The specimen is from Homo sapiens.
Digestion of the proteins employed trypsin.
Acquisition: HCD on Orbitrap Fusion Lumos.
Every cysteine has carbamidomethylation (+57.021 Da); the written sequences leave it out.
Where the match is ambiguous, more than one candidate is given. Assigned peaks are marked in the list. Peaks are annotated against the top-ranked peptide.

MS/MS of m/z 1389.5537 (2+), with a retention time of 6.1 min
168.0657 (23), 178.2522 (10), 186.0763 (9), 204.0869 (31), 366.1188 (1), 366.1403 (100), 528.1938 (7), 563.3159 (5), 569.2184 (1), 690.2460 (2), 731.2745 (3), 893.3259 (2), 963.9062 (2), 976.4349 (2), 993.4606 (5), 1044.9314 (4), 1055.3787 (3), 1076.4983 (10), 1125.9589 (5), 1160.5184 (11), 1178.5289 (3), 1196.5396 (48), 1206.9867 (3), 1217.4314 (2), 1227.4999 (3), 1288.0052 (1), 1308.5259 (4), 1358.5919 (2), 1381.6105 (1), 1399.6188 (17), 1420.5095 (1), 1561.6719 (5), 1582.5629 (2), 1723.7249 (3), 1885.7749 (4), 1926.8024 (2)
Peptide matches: unassigned
Measured neutral mass: 2777.093 Da